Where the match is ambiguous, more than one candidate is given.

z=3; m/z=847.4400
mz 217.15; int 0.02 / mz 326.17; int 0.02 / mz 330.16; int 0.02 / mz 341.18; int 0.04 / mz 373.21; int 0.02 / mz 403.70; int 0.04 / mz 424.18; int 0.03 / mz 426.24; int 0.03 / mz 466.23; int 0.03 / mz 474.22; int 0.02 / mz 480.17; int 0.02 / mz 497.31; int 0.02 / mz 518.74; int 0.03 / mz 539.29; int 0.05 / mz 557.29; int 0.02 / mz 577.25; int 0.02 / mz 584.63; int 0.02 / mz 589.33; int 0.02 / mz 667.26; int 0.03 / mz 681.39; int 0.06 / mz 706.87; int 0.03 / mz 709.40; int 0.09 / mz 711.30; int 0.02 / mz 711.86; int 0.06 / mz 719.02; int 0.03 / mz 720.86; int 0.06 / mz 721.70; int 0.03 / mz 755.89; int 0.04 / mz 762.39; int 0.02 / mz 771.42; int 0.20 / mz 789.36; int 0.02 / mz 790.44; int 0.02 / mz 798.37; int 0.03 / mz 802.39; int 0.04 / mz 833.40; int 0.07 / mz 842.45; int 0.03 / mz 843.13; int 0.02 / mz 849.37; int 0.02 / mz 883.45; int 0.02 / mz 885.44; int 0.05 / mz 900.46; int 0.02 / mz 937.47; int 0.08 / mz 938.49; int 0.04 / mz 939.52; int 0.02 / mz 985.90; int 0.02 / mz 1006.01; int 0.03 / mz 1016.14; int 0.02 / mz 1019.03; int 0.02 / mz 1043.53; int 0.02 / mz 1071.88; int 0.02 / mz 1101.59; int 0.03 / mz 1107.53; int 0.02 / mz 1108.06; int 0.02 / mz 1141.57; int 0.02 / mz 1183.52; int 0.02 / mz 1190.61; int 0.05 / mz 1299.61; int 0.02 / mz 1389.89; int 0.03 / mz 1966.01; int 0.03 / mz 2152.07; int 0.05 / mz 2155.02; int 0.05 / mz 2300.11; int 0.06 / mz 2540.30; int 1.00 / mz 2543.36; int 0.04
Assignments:
y(7)+ 771.42
y(8)+ +E 900.46
y(20)++ 1107.53
b(5)+ 539.29
b(7)+ +GI 709.40
b(9)+ +PM 937.47
b(13)++ 720.86
b(16)++ +SLE 885.44
b(18)+ +PV 1966.01
b(19)++ +A 1019.03
b(20)+ +D 2152.07
y(5)-H2O+ 557.29
y(8)-NH3+ 883.45
b(13)-H2O++ 711.86
precursor+ 2540.30
internal SLE 330.16
Likeliest peptide: LGRPDGIPMPDKYSLEPVADELK
Assignment confidence: 90%
PTMs: none | Calculated mass: 2539.2992 Da | Precursor mass error: -0.4 ppm | Matched intensity: 57% | Protein match: Phosphoglycerate kinase 2 (Pgk2, P09041) | Order not fixed by the main ion series: L1-R3, P4-D5, G6-I7, P8-M9, P10-Y13, S14-L15, P17-V18, E21-K23

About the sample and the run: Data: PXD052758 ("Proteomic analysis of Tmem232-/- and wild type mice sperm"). Source species: Mus musculus. Sample details: material: sperm from caudal epididymis; time: 8 weeks old; multiplexed genotypes: Tmem232 knockout and wild type. Protein cleavage by trypsin. Instrument for these spectra: timsTOF Pro. Processing: isotope clusters collapsed and converted to charge 1; other peaks left as measured.